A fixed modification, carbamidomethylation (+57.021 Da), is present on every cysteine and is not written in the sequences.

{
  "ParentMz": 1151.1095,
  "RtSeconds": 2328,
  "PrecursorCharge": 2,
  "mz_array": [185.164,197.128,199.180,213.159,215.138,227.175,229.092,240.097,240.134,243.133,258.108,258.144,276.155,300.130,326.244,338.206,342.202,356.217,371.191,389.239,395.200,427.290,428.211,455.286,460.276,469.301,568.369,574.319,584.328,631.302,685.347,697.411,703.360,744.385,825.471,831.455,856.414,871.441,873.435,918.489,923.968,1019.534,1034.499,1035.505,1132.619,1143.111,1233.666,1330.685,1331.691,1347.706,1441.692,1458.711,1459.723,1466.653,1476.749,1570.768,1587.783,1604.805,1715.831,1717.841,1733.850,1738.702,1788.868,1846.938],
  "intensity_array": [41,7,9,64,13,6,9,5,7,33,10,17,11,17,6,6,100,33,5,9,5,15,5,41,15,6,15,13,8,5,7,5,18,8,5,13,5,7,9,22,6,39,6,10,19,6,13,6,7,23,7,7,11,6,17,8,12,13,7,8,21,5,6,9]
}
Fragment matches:
185.164: a2
197.128: TI-H2O internal
199.180: IL-CO internal
213.159: b2
215.138: TI internal
227.175: IL internal
240.097: EQ-H2O internal
243.133: LE internal
258.108: EQ internal
258.144: y2-H2O
276.155: y2
338.206: LEI-H2O internal
342.202: b3
356.217: LEI internal
371.191: LEQ internal
389.239: y3
427.290: a4
428.211: ENAI internal
455.286: b4
460.276: y4
469.301: LEIL internal
568.369: b5
574.319: y5
685.347: y6-H2O
697.411: b6
703.360: y6
825.471: b7
831.455: y7
918.489: y8
923.968: y16^2+
1019.534: y9
1132.619: y10
1233.666: y11
1330.685: y12-NH3
1331.691: y12-NH3 iso1
1347.706: y12
1459.723: y13-NH3
1476.749: y13
1587.783: y14-NH3
1604.805: y14
1715.831: y15-H2O
1733.850: y15
1846.938: y16
Top candidate: VLEILEQENTITSKENAIEK
Estimated confidence: 0.99
Modified residues: none | Theoretical neutral mass: 2300.2111 Da | Precursor error: -2.9 ppm | Backbone bonds with an ion: 17 of 19 | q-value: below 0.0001 | Measured neutral mass: 2300.204 Da | Residues the ladder does not order: V1-L2, E19-K20

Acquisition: The biological source of the sample is Flavobacterium johnsoniae UW101. Sample details: strain: UW101; extract: SDS-PAGE gel bands, trypsin digest. Peptides were generated by digestion with trypsin. What were the spectra measured on? Orbitrap Fusion Lumos.